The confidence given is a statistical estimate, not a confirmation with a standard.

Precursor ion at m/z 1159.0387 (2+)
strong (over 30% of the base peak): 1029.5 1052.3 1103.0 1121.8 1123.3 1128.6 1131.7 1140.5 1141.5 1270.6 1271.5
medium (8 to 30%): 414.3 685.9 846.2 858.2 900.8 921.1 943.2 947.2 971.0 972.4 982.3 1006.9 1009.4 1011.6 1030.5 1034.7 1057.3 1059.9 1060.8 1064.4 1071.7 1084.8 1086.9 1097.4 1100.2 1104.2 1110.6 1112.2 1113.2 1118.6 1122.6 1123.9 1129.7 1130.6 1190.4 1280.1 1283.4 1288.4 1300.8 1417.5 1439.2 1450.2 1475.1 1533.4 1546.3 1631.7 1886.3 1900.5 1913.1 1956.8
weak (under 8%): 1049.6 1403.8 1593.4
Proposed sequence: [+42.0106]-ASSSPDVSEDATVEQTEQPGLK
Posterior probability: 90%
PTMs: acetylation on the N-terminus; Molecular formula: C95H153N25O42; Explained intensity: 28%; Backbone bonds with an ion: 8 of 21; Taxon: Ceratopteris richardii; Observed mass: 2316.063 Da
Ions assigned: [(1029.5, "y9"), (1103.0, "y21²⁺"), (1270.6, "b13-H2O"), (1128.6, "y10"), (972.4, "y18²⁺"), (414.3, "y4"), (1030.5, "y9 M+1"), (1631.7, "y15"), (1288.4, "b13"), (1110.6, "y10-H2O"), (1417.5, "b14"), (1300.8, "y12"), (1129.7, "y10 M+1"), (1011.6, "y9-H2O")]

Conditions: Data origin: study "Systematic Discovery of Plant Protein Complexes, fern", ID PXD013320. Source organism: Ceratopteris richardii. Native protein complexes of fern (Ceratopteris richardii) frond extract were separated by size exclusion chromatography to profile co-fractionating proteins. Runs are consecutive fractions of a single separation, with no treatment comparison. Conditions of this sample: run type: fraction series; material: frond extract; extract: native extract, size exclusion chromatography. Digestion of the proteins employed trypsin. MS instrument: Orbitrap Fusion. MS2 resolution: low (0.5 m/z tolerance).